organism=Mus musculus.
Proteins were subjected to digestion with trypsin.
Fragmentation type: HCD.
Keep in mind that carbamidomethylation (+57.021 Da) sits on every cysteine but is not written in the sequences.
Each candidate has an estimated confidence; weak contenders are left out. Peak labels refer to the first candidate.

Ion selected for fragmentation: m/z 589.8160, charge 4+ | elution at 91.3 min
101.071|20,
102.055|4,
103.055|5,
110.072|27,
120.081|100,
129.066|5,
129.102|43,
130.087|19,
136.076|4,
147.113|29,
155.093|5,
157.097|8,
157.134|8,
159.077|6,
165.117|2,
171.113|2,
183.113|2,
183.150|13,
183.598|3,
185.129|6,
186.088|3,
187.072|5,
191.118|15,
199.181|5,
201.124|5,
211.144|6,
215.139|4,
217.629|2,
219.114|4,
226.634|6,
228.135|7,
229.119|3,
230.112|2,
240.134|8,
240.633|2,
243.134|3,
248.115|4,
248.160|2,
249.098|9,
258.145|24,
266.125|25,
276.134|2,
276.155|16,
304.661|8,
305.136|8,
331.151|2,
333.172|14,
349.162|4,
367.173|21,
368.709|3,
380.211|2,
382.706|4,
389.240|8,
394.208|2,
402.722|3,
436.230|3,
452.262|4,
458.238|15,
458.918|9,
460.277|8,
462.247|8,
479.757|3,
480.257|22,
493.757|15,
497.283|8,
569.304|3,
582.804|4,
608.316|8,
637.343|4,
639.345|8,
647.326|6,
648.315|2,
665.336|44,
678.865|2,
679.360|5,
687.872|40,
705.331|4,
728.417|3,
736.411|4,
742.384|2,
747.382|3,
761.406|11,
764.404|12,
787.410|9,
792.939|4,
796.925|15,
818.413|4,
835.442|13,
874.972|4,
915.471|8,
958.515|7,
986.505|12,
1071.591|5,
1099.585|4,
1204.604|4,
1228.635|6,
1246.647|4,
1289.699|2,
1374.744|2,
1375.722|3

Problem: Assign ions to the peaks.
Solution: 147.11 y1+ +K | 276.16 y2+ +E | 389.24 y3+ +L | 460.28 y4+ +A | 582.80 y10++ | 639.35 y11++ +I | 1374.74 y12+ +P | 687.87 y12++ | 458.92 y12+++ | 761.41 y13++ +F | 796.93 y14++ +A | 874.97 y16++ +GV | 266.13 b2+ +HQ | 367.17 b3+ +T | 480.26 b4+ +L | 240.63 b4++ | 608.32 b5+ +Q | 304.66 b5++ | 665.34 b6+ +G | 333.17 b6++ | 764.40 b7+ +V | 382.71 b7++ | 835.44 b8+ +A | 129.10 y1-H2O+ | 130.09 y1-NH3+ | 258.15 y2-H2O+ | 678.87 y12-H2O++ | 679.36 y12-NH3++ | 248.12 b2-H2O+ | 249.10 b2-NH3+ | 349.16 b3-H2O+ | 462.25 b4-H2O+ | 647.33 b6-H2O+ | 648.32 b6-NH3+ | 747.38 b7-NH3+ | 818.41 b8-NH3+ | 452.26 a4+ | 637.34 a6+ | 736.41 a7+ | 157.10 internal GV | 157.13 internal AL-CO | 159.08 internal DA-CO | 171.11 internal VA | 183.11 internal IS-H2O | 183.15 internal PI-CO | 185.13 internal AL | 186.09 internal QG | 187.07 internal DA | 191.12 internal AF-CO | 201.12 internal IS | 211.14 internal PI | 215.14 internal TL | 219.11 internal AF | 228.14 internal GVA | 230.11 internal QT | 243.13 internal LE | 276.13 internal FQ | 569.30 internal PISRD | 101.07 imm(Q) | 102.06 imm(E) | 110.07 imm(H) | 120.08 imm(F)

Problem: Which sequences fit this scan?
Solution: HQTLQGVAFPISRDAFQALEK
ID confidence: 0.99
Lower-ranked matches: none

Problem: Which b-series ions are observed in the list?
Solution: b2, b3, b4, b5, b6, b7 and b8.

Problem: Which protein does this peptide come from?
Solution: Twinfilin-1 (Twf1, Q91YR1), residues 172 to 192.